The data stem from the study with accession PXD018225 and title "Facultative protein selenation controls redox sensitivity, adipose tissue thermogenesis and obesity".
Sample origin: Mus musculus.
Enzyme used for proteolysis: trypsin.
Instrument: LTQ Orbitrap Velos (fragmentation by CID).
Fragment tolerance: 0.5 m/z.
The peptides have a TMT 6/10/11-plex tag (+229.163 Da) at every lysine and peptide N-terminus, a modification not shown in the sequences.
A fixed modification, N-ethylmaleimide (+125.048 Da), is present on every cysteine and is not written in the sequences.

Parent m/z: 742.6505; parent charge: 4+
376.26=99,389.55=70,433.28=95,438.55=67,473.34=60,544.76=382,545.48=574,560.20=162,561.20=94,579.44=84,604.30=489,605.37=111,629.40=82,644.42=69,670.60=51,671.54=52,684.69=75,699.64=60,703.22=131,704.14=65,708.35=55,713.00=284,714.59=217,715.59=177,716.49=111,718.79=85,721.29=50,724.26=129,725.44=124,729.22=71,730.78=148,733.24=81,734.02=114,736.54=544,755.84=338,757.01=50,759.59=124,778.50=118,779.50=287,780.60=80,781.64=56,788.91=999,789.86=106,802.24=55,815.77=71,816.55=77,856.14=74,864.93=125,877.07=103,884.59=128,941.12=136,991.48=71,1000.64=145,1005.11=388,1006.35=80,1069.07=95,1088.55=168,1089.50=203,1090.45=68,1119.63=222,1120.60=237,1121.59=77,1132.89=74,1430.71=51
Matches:
1. TEAALSYYEFLIHIQQQVCK - 99%
PTMs: only the fixed ones
Formula: C131[13C]8H213N29[15N]2O38S
Calculated mass: 2966.5618 Da
Matched intensity: 24%
Backbone bonds with an ion: 10 of 19
Protein: SEC24 homolog B, COPII coat complex component (Sec24b, Q80ZX0)
Location: 1232-1251
Order taken from the database: T1-S6, Y7-E9, F10-L11, Q17-V18
Assigned peaks: 376.26 [y1], 604.30 [y2], 544.76 [y6++], 856.14 [y11++], 802.24 [b6], 629.40 [b9++], 759.59 [b11++], 815.77 [b12++], 884.59 [b13++], 941.12 [b14++], 1005.11 [b15++], 1069.07 [b16++], 703.22 [y3 or b10++], 605.37 [y2 iso1]